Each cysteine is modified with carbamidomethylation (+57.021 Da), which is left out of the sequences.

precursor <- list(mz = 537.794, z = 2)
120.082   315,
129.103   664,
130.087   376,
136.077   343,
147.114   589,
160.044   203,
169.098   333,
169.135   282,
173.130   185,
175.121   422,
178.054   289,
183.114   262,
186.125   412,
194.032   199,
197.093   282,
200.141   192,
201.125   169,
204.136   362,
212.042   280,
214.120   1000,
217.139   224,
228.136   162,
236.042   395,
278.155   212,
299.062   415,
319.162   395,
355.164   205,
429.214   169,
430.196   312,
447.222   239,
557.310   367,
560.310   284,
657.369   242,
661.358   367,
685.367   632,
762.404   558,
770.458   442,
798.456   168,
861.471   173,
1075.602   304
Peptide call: VNVTTLQDGK (confidence 99%)
PTMs: none
Matched intensity: 51%
Bond coverage: 8 of 9
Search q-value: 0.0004
Protein's organism: Homo sapiens
Measured neutral mass: 1073.573 Da
Peak labels: y1-H2O (129.10), y1-NH3 (130.09), y1 (147.11), VT-CO internal (173.13), VT-H2O internal (183.11), a2 (186.13), b2-NH3 (197.09), VT internal (201.13), y2 (204.14), b2 (214.12), y3 (319.16), y4-H2O (429.21), y4-NH3 (430.20), y4 (447.22), y5 (560.31), y6 (661.36), y7 (762.40), y8 (861.47)

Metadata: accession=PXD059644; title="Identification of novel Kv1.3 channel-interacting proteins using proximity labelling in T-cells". Origin (species): Homo sapiens. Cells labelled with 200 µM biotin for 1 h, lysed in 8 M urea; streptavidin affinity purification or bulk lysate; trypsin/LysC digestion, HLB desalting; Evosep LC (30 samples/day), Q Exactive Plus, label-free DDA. Sample details: strain: Jurkat clone E6-1; material: cells; medium: RPMI-1640 with 10% FBS. The enzyme used for digestion was trypsin. Where isotope peaks gave a fragment's charge, it was converted to its singly charged m/z.